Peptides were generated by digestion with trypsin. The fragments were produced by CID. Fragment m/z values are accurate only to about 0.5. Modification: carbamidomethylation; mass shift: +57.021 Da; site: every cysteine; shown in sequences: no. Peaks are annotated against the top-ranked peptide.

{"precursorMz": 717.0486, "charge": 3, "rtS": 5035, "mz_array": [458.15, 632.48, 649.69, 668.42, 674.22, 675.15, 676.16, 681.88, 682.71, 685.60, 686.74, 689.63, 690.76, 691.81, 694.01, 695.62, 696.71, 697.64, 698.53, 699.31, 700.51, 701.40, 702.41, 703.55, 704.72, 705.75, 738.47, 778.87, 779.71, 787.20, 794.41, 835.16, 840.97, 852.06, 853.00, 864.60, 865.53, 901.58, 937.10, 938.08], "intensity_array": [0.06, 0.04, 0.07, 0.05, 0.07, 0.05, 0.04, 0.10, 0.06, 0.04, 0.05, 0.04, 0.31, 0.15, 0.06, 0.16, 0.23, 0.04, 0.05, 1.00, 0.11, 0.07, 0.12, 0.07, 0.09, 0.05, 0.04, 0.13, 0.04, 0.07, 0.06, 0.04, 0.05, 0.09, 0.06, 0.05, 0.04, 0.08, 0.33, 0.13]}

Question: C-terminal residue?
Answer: Arginine (R).

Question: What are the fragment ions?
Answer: 458.15 = y3 +PWR, 674.22 = y5 +SE, 787.20 = y6 +L, 702.41 = y11++, 794.41 = y13++ +SP, 852.06 = y14++ +D, 901.58 = y15++ +V, 937.10 = y16++ +A, 681.88 = b12++, 738.47 = b13++ +L

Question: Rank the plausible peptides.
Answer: YLAVDSPFLKEVLSEPWR (99%)

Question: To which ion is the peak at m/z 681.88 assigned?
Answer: The identity of the m/z 681.88 peak is b12++: the first 12 residues (YLAVDSPFLKEV), charge 2+.

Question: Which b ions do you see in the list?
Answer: b12 and b13.